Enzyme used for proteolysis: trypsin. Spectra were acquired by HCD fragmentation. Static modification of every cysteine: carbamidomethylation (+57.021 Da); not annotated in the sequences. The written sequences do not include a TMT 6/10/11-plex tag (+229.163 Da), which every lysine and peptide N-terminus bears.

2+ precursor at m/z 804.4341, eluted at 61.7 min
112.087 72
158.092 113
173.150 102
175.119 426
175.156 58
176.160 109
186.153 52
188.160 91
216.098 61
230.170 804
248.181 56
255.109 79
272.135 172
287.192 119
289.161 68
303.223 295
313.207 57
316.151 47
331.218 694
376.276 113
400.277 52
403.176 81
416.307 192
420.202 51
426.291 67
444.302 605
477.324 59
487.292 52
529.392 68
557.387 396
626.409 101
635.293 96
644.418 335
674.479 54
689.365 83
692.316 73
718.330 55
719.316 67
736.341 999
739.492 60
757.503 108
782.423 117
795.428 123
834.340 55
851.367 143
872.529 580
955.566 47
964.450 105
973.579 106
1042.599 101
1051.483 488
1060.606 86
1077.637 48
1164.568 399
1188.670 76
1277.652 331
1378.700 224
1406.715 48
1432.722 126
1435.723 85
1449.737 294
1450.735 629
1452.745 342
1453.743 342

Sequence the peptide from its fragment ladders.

The precursor's neutral mass is 1606.854 Da, given m/z 804.4341 and charge 2+.

y ladder, read from the C-terminal end, beginning with water plus a proton (19.018):
y1 175.119: +156.101 = R
y2 289.161: +114.042 = N
y3 420.202: +131.041 = M
y5 635.293: +215.091 = a gap consistent with N + T, or Q + S
y6 736.341: +101.048 = T
y7 851.367: +115.026 = D
y8 964.450: +113.083 = L/I
y9 1051.483: +87.033 = S
y10 1164.568: +113.085 = L/I
y11 1277.652: +113.084 = L/I
How far from the last y ion to MH+? 330.21 = T with the terminal +229.16

From the N-terminus, the b series, with one proton (1.007) as its origin:
b1 331.218: +330.211 = T with the terminal +229.16
b2 444.302: +113.084 = L/I
b3 557.387: +113.085 = L/I
b4 644.418: +87.031 = S
b5 757.503: +113.085 = L/I
b6 872.529: +115.026 = D
b7 973.579: +101.050 = T
b8 1060.606: +87.027 = S
b9 1188.670: +128.064 = Q
From the final b ion to the whole peptide (MH+ minus water): 401.18 = a gap of unknown composition

Match: TIISLDTSQMNR, calculated mass 1606.855 Da. Telling L from I takes more than these masses.

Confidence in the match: 99%
Peak identities:
* 736.341 = y6
* 230.170 = intact tag
* 331.218 = b1
* 444.302 = b2
* 872.529 = b6
* 1051.483 = y9
* 175.119 = y1
* 1164.568 = y10
* 557.387 = b3
* 644.418 = b4
* 1277.652 = y11
* 303.223 = a1
* 416.307 = a2
* 272.135 = y2-NH3
* 851.367 = y7
* 795.428 = precursor-H2O++
* 158.092 = y1-NH3
* 757.503 = b5
* 973.579 = b7
* 964.450 = y8
* 1042.599 = b8-H2O
* 626.409 = b4-H2O
* 635.293 = y5
* 1060.606 = b8
* 403.176 = y3-NH3
* 1188.670 = b9
* 112.087 = imm R-NH3
* 289.161 = y2
* 529.392 = a3
* 719.316 = y6-NH3
* 426.291 = b2-H2O
* 216.098 = int. SQ
* 739.492 = b5-H2O
* 718.330 = y6-H2O
* 834.340 = y7-NH3
* 420.202 = y3
* 955.566 = b7-H2O
* 316.151 = int. SLD